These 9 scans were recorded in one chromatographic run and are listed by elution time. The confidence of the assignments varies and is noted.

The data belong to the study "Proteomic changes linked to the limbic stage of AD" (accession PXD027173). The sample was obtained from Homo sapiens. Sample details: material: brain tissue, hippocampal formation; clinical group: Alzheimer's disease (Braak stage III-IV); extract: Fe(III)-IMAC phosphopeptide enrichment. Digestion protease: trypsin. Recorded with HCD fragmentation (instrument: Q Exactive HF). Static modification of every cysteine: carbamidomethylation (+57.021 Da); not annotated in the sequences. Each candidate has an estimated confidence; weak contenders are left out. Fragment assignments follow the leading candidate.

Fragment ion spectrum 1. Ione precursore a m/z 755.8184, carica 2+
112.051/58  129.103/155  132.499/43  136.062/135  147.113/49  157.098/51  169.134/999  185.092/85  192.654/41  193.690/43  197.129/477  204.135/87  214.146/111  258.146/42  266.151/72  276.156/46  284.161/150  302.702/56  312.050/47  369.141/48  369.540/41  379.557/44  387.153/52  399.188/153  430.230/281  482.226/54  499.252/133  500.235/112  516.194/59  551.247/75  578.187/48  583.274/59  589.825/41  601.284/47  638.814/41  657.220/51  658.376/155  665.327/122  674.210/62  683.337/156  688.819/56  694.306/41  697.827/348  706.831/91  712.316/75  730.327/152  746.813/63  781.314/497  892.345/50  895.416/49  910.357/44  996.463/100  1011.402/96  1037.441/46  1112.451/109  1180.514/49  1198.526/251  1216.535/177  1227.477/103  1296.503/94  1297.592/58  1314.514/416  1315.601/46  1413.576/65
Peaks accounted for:
169.134: a2
781.314: y7
197.129: b2
1314.514: y12
430.230: y4
1216.535: y12-H3PO4
683.337: y7-H3PO4
129.103: y1-H2O
399.188: b4
730.327: b7
284.161: b3
499.252: y5-H3PO4
500.235: b5
1112.451: y10
1227.477: y11
1011.402: y9
1296.503: y12-H2O
706.831: precursor-H3PO4++
204.135: y2
185.092: PS internal
712.316: b7-H2O
266.151: b3-H2O
1413.576: y13
746.813: precursor-H2O++
583.274: b6-H2O
482.226: b5-H2O
157.098: PS-CO internal
892.345: y8-H2O
147.113: y1
578.187: PSS(+79.97)PE internal
601.284: b6
1315.601: y13-H3PO4
910.357: y8
Possible identities: {"PVSDTTEPSS(+79.97)PEGK": "95%"}
PTMs: phosphorylation on S10; Order taken from the database: P8-S10, P11-E12

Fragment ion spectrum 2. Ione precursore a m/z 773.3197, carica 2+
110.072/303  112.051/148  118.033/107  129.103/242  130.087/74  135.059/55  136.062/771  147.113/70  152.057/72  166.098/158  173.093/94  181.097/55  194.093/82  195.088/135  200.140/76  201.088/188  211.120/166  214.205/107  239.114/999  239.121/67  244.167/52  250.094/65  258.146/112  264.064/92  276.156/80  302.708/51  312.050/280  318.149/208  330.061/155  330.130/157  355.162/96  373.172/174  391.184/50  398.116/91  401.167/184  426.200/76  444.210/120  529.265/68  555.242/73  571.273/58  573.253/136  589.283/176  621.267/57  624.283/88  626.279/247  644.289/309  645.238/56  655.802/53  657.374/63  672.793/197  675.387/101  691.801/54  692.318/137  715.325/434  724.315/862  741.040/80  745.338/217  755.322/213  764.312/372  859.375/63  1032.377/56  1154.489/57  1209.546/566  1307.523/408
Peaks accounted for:
239.114: b2
1209.546: y10-H3PO4
1307.523: y10
764.312: precursor-H2O++
644.289: b5-H2O
110.072: imm. H
129.103: y1-H2O
589.283: y5
373.172: y3-H2O
211.120: a2
258.146: y2-H2O
276.156: y2
130.087: y1-NH3
147.113: y1
859.375: b7-H3PO4
571.273: y5-H2O
655.802: y11-H3PO4++
391.184: y3
Possible identities: {"HTPYYQS(+79.97)PTDEK": "75%"}

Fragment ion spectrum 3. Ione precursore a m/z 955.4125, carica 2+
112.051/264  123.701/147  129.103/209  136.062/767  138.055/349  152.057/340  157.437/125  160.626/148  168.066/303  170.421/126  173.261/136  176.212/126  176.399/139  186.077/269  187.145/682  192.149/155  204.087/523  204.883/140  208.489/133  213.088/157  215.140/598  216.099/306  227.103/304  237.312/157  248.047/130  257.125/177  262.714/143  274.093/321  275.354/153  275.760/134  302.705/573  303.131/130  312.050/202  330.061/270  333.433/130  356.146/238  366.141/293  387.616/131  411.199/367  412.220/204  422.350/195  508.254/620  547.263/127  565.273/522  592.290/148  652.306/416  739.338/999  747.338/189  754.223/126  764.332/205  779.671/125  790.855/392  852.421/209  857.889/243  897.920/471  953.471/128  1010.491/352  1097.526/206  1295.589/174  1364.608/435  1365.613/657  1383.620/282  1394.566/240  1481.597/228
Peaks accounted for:
739.338: y8
187.145: a2
508.254: y5
215.140: b2
565.273: y6
652.306: y7
411.199: y4
1010.491: y11
852.421: y9
1097.526: y12
412.220: b4-H2O
257.125: y2
1295.589: y14-H2O
953.471: y10
547.263: y6-H2O
Possible identities: {"TLSQS(+79.97)SESGTLSSGPPGHT": "35%", "TLSQSS(+79.97)ESGTLSSGPPGHT": "35%", "TLS(+79.97)QSSESGTLSSGPPGHT": "30%"}
Taxon: Homo sapiens

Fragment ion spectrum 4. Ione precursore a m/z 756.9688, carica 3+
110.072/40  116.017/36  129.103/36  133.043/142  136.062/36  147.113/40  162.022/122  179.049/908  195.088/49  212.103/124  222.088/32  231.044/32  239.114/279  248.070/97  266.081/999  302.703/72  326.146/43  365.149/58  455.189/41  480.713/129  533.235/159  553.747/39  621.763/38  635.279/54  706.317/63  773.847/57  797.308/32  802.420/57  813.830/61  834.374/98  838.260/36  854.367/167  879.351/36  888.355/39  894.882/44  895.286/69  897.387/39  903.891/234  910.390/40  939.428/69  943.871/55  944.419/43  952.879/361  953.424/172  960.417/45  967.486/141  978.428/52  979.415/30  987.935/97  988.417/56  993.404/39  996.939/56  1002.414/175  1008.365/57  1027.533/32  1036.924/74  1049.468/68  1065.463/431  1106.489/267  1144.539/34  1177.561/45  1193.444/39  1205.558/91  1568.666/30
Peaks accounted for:
266.081: y2
179.049: y1
952.879: b17++
239.114: b2
903.891: b17-H3PO4++
1002.414: b18++
953.424: b18-H3PO4++
133.043: imm. C(cam)
248.070: y2-H2O
1036.924: b19-H2O++
895.286: b8
813.830: b15-H2O++
365.149: y3
773.847: b15-H3PO4++
1008.365: b9
996.939: b19-H3PO4++
943.871: b17-H2O++
326.146: b3
455.189: b4
110.072: imm. H
910.390: b9-H3PO4
1193.444: b11
888.355: b16++
993.404: b18-H2O++
879.351: b16-H2O++
838.260: b7
797.308: b8-H3PO4
Possible identities: {"THSES(+79.97)SEGLGQVNHTMEVSC": "65%", "THSESS(+79.97)EGLGQVNHTMEVSC": "35%"}
Taxon: Homo sapiens

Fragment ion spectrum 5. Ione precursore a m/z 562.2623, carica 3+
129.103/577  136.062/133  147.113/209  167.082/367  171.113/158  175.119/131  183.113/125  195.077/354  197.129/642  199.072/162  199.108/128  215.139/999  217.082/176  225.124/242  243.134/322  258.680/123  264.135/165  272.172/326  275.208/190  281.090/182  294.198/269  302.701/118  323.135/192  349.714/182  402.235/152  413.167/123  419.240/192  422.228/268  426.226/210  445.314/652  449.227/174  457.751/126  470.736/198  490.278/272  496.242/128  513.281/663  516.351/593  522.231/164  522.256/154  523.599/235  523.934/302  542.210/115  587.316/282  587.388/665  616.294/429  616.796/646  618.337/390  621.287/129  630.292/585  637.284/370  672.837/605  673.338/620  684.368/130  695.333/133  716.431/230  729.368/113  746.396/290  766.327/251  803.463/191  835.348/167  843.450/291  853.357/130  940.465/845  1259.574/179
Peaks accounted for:
215.139: a2
587.388: y6
445.314: y4
616.796: y12-H3PO4++ isotope
673.338: y13-H3PO4++ isotope
672.837: y13-H3PO4++
516.351: y5
129.103: y1-H2O
616.294: y12-H3PO4++
243.134: b2
294.198: y6++
225.124: b2-H2O
716.431: y7
147.113: y1
803.463: y8
275.208: y2
349.714: y7-H2O++
402.235: y8++
457.751: y9-H2O++
258.680: y5++
Possible identities: {"ELLS(+79.97)N(+0.98)DESEAAGLKK": "90%"}
PTMs: phosphorylation on S4 and deamidation on N5; Taxon: Homo sapiens; Order taken from the database: E1-L2, L3-E7, G12-L13

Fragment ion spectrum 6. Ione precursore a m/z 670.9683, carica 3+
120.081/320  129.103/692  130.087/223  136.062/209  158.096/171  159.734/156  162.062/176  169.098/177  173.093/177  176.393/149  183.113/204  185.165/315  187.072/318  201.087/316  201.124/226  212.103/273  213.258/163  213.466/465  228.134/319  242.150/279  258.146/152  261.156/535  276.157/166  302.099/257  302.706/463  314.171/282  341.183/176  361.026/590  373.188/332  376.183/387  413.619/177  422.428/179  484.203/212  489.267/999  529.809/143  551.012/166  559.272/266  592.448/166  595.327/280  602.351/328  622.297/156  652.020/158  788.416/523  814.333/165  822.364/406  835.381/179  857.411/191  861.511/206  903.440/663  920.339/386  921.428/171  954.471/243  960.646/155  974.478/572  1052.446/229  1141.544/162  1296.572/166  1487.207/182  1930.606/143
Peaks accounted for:
489.267: y4
129.103: y1-H2O
903.440: y8
974.478: y9
261.156: y2
788.416: y7
376.183: y3
920.339: b9-H2O
602.351: y5
201.087: b2
314.171: b3
302.099: DGE internal
130.087: y1-NH3
173.093: a2
258.146: SVA internal
Possible identities: {"AELST(+79.97)PDGSVADGEILDNK": "70%", "AELS(+79.97)TPDGSVADGEILDNK": "25%", "AELSTPDGS(+79.97)VADGEILDNK": "5%"}
Taxon: Homo sapiens

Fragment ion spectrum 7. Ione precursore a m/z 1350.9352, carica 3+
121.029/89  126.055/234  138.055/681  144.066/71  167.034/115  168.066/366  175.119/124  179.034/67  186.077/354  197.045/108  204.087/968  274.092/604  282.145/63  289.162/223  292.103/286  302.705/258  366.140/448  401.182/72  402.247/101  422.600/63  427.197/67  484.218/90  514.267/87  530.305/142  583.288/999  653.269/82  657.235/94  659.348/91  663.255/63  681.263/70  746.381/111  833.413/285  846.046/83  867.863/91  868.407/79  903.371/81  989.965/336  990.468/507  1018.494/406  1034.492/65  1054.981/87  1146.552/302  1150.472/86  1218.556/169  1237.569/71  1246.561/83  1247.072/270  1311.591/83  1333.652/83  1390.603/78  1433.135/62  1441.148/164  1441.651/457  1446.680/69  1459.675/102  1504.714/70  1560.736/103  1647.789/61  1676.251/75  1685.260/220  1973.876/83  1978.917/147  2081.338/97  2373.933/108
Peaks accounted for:
583.288: b6-H3PO4
990.468: y20++ isotope
1441.651: y28++ isotope
1018.494: y9
989.965: y20++
1146.552: y10
833.413: y7
1247.072: y25++ isotope
289.162: y2
1441.148: y28++
1978.917: y20
530.305: y4
175.119: y1
746.381: y6
1560.736: y16
1459.675: b14-H3PO4
402.247: y3
659.348: y5
484.218: b5-H3PO4
514.267: PPYGV internal
1246.561: y25++
653.269: a6
1676.251: y33-NH3++
1237.569: y25-H2O++
681.263: b6
427.197: b4-H3PO4
663.255: b6-H2O
Possible identities: {"S(+79.97)PPYGVPTTSTPYEGPTEEPFSSGGGGSVQGQSSEQLNR as its M+2 isotope": "90%"}
PTMs: phosphorylation on S1; Taxon: Homo sapiens; Order taken from the database: S1-V6, P7-T11, P12-E14, G15-E19, P20-S23, G24-V29, G31-Q32

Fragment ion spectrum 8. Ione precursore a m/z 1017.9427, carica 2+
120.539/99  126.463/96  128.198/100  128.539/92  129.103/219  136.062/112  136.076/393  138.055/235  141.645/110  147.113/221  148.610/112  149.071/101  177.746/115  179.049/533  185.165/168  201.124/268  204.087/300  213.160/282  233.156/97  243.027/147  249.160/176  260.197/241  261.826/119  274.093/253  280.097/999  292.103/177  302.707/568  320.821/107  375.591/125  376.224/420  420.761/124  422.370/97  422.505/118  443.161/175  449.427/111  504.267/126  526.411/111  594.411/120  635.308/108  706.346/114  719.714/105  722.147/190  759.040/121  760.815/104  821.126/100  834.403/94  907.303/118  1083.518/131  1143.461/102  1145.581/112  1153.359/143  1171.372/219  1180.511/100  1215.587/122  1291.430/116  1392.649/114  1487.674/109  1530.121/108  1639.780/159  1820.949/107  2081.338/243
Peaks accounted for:
280.097: y2
179.049: y1
376.224: b3
136.076: imm. Y
213.160: b2
443.161: y3
185.165: a2
1143.461: y10-H3PO4
Possible identities: {"VLYLSAFTS(+79.97)KDEGTYTC": "40%", "VLYLSAFT(+79.97)SKDEGTYTC": "30%", "VLYLSAFTSKDEGT(+79.97)YTC": "5%"}

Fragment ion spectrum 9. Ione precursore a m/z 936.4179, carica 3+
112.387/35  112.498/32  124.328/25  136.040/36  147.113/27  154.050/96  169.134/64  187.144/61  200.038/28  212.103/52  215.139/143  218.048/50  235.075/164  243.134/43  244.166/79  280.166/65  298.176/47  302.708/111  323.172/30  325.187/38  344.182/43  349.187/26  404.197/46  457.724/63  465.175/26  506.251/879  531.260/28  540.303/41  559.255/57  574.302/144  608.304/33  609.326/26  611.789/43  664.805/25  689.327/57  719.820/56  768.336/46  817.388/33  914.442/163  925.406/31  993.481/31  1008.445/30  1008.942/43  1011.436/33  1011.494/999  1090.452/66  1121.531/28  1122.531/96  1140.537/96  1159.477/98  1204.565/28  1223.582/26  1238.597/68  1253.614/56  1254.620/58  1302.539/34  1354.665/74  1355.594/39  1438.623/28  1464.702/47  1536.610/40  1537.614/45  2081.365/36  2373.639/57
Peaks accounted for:
1011.494: y9
506.251: y9++
235.075: b2
914.442: y8
574.302: y5
215.139: TL internal
1159.477: b11-H3PO4
1122.531: y10-H2O
1140.537: y10
244.166: y2
1354.665: y12
1090.452: b10
280.166: PVT-H2O internal
457.724: y8++
187.144: TL-CO internal
1254.620: y11 isotope
559.255: b5
689.327: y6
1253.614: y11
212.103: PN internal
298.176: PVT internal
404.197: y3
1537.614: b14-H2O isotope
243.134: LE internal
344.182: TLE internal
540.303: PVTLE internal
1536.610: b14-H2O
1355.594: b13-H3PO4
325.187: PNL internal
817.388: y7
608.304: PPQN(+0.98)GL internal
323.172: PPQ internal
531.260: a5
147.113: y1
465.175: S(+79.97)PVT internal
Possible identities: {"SM(+15.99)PNLGDDMLS(+79.97)PVTLEPPQN(+0.98)GLCPK": "90%"}
PTMs: oxidation on M2, phosphorylation on S11 and deamidation on N20; Taxon: Homo sapiens; Order taken from the database: S1-M2, P3-L5, G6-L10, S11-V13, G21-L22